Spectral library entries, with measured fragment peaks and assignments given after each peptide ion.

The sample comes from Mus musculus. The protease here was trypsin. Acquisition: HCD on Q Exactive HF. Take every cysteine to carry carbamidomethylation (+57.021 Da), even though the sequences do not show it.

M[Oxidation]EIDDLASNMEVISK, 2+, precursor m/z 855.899
120.08	30	?
129.10	67	y1-18
130.09	17	y1-17
136.08	31	?
147.11	22	y1
165.10	15	?
173.13	9	?
175.12	12	?
185.09	11	?
188.07	11	?
197.13	10	?
201.12	37	?
207.11	22	?
213.09	10	b2-64
215.14	10	?
229.12	12	?
233.10	40	?
234.14	39	y2
235.11	24	?
249.09	15	a2
261.09	68	?
276.17	13	?
277.08	22	b2
308.11	20	?
326.17	11	b3-64
333.21	11	?
344.14	27	?
347.23	12	y3
348.19	12	?
374.17	11	?
390.17	25	b3
422.27	9	?
434.27	14	?
604.23	11	?
676.39	10	?
751.34	9	?
760.42	12	?
816.44	11	?
822.41	11	?
869.98	100	?
871.37	19	?
872.38	14	?
895.42	42	?
907.45	17	y8
912.41	17	?
966.46	44	?
968.45	11	?
978.50	24	y9
979.49	10	?
995.47	21	?
1011.48	19	?
1079.54	16	?
1091.56	10	y10
1186.60	10	?
1194.55	14	?
1197.57	19	?
1205.59	9	?
1206.59	12	y11
1309.59	26	?
1317.65	13	?
1321.62	21	y12
1332.78	10	?
1422.68	14	?
1434.70	11	y13
Estimated confidence: secure, 99%

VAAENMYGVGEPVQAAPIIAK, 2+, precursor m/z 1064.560
147.11	7	y1
171.11	7	b2
211.14	6	int PI
217.08	14	?
218.15	8	y2
234.14	13	?
242.15	6	b3
260.14	16	?
303.94	6	?
315.13	7	int AEN
325.19	8	int PVQ
331.23	11	y3
333.21	6	?
396.22	6	int PVQA
434.26	11	?
467.26	10	int PVQAA
468.21	14	b5-17
517.21	9	?
541.37	75	y5
563.31	10	?
571.25	10	?
589.25	7	?
599.25	11	b6-17
607.26	7	?
612.41	18	y6
616.27	14	b6
653.32	6	?
683.45	12	y7
734.31	6	?
736.30	11	?
762.31	6	b7-17
779.34	7	b7
811.51	9	y8
819.33	12	b8-17
836.35	9	b8
849.39	7	?
863.45	14	?
864.43	7	?
890.44	8	?
918.41	6	b9-17
934.49	10	?
935.44	13	?
955.96	6	?
964.42	6	?
1007.62	86	y10
1047.57	11	?
1079.44	7	?
1121.49	7	b11
1136.66	9	y11
1162.58	7	?
1163.60	8	?
1193.69	100	y12
1277.63	19	?
1292.77	18	y13
1349.78	66	y14
1351.77	8	?
1390.71	11	?
1391.70	13	?
1512.84	40	y15
1519.75	12	?
1520.75	15	?
1643.86	10	?
1650.79	15	?
1757.91	7	y17
Estimated confidence: secure, 99%

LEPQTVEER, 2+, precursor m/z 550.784
84.05	19	immonium E-18
84.08	33	?
86.10	79	immonium L/I
93.36	4	?
101.07	9	immonium Q
102.06	21	immonium E
110.07	22	?
115.09	8	?
123.20	4	?
129.06	4	?
129.10	47	?
129.64	4	?
130.09	13	?
131.12	5	?
136.08	15	?
141.10	4	?
147.11	17	?
155.08	7	?
169.10	8	?
170.72	4	?
175.12	26	y1
183.15	6	?
185.16	6	?
197.13	7	?
198.12	8	int PQ-28
200.14	7	?
201.09	5	?
203.12	6	?
215.14	49	a2
222.12	6	?
226.12	31	int PQ
240.13	12	?
243.13	21	b2
262.15	11	?
303.96	14	?
304.13	5	?
304.16	17	y2
372.69	5	?
400.17	10	?
402.17	6	?
410.76	13	?
420.71	26	y7-18(2+)
421.21	33	y7-17(2+)
429.72	100	y7(2+)
433.20	7	y3
486.72	5	?
501.30	5	?
510.62	4	?
519.29	6	?
532.27	12	y4
545.29	5	?
590.29	7	?
606.50	6	?
609.82	6	?
633.32	64	y5
645.34	7	?
674.33	8	?
730.43	6	?
744.34	9	?
761.38	25	y6
814.39	5	?
820.52	13	?
858.43	69	y7
1133.25	5	?
Estimated confidence: secure, 99%